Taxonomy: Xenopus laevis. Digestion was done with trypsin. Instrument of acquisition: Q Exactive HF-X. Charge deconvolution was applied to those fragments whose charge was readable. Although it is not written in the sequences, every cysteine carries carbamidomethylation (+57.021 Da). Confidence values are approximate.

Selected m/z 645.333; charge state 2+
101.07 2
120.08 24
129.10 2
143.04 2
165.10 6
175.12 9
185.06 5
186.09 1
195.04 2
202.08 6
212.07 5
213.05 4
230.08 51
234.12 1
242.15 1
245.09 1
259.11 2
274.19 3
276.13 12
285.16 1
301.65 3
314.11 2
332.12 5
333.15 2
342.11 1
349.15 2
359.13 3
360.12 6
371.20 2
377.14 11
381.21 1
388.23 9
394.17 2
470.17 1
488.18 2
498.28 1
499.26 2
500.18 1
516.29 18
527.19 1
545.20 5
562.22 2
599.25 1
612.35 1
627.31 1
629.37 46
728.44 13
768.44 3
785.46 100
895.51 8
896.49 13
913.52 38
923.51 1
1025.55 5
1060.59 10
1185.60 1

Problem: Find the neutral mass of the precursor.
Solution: That works out to 1288.651 Da: (m/z − 1.00728) × 2.

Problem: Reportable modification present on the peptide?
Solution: Nope.

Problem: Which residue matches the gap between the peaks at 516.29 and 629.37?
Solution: Observed 113.08, residue mass 113.08, matched to leucine or isoleucine (L/I).

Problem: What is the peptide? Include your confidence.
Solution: DNFQGVLQNVR (prob. 99%)

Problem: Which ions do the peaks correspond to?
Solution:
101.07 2 Q immonium
120.08 24 F immonium
129.10 2 ?
143.04 2 ?
165.10 6 ?
175.12 9 y1
185.06 5 ?
186.09 1 internal QG
195.04 2 ?
202.08 6 a2
212.07 5 b2-H2O
213.05 4 b2-NH3
230.08 51 b2
234.12 1 ?
242.15 1 internal LQ
245.09 1 ?
259.11 2 ?
274.19 3 y2
276.13 12 internal FQ
285.16 1 internal QGV
301.65 3 ?
314.11 2 ?
332.12 5 ?
333.15 2 internal FQG
342.11 1 ?
349.15 2 a3
359.13 3 b3-H2O
360.12 6 b3-NH3
371.20 2 y3-NH3
377.14 11 b3
381.21 1 ?
388.23 9 y3
394.17 2 ?
470.17 1 ?
488.18 2 b4-NH3
498.28 1 y4-H2O
499.26 2 y4-NH3
500.18 1 ?
516.29 18 y4
527.19 1 ?
545.20 5 b5-NH3
562.22 2 b5
599.25 1 ?
612.35 1 y5-NH3
627.31 1 ?
629.37 46 y5
728.44 13 y6
768.44 3 y7-NH3
785.46 100 y7
895.51 8 ?
896.49 13 y8-NH3
913.52 38 y8
923.51 1 ?
1025.55 5 ?
1060.59 10 y9
1185.60 1 ?

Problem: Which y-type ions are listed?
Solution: y1, y2, y3, y4, y5, y6, y7, y8 and y9.